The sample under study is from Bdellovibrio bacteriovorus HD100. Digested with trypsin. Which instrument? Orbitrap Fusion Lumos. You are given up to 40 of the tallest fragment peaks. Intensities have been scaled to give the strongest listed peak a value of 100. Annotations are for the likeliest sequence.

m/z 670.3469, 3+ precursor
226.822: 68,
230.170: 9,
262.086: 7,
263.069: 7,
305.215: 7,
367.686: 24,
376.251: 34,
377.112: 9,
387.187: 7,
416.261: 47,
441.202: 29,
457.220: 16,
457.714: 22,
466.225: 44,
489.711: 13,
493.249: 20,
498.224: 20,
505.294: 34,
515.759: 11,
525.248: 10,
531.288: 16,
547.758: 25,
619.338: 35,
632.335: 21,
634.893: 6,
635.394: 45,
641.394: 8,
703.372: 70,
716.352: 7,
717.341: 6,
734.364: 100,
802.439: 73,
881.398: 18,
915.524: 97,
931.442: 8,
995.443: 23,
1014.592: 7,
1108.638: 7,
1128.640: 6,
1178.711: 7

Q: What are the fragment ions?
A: int. M(ox)N at 262.086; int. DM(ox) at 263.069; tag ion at 305.215; b1 at 376.251; int. NDM(ox) at 377.112; int. VATD at 387.187; y4 at 416.261; b2 at 505.294; y5 at 531.288; b3 at 619.338; y6 at 632.335; y7 at 703.372; b4-H2O at 716.352; b4-NH3 at 717.341; b4 at 734.364; y8 at 802.439; b5 at 881.398; y9 at 915.524; b6-CH4SO at 931.442; b6 at 995.443; y10 at 1014.592; y11 at 1128.640

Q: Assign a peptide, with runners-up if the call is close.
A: (tmtpro)-AENDM(ox)NVLVATDVAAR
Reliability: secure
Runners-up: none

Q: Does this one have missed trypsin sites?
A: No missed sites.